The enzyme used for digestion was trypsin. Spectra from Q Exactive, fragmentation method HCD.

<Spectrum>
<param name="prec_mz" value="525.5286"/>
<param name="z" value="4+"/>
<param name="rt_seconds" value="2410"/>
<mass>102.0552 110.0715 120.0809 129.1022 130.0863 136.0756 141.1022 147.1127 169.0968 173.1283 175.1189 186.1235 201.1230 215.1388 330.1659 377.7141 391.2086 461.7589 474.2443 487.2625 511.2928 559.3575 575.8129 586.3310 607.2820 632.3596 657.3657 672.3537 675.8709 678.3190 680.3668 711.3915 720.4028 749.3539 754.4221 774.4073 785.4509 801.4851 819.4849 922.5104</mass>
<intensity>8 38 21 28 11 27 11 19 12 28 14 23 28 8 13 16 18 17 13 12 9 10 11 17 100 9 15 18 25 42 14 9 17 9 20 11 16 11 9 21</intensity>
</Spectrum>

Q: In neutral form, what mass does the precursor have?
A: Result 2098.085 Da; calc: (m/z − 1.00728) × 4.

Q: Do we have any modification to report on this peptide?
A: No modification to report.

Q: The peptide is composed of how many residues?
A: Residue count: 19.

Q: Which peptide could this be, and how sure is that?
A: {"RAYTDAASLEVHLSTHTVK": "99%"}

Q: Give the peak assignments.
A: 102.0552 = imm(E), 110.0715 = imm(H), 129.1022 = y1-H2O+, 130.0863 = y1-NH3+, 136.0756 = imm(Y), 147.1127 = y1+, 173.1283 = int. SL-CO, 201.1230 = int. SL, 330.1659 = int. SLE, 391.2086 = b3+, 461.7589 = y8++, 474.2443 = b4-H2O+, 511.2928 = y9++, 575.8129 = y10++, 607.2820 = b5+, 632.3596 = y11++, 675.8709 = y12++, 678.3190 = b6+, 711.3915 = y13++, 749.3539 = b7+, 785.4509 = y7+, 922.5104 = y8+

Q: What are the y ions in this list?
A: y1, y7, y8, y9, y10, y11, y12 and y13.

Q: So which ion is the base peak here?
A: m/z 607.2820, ion b5+, the first 5 residues (RAYTD), charge 1+.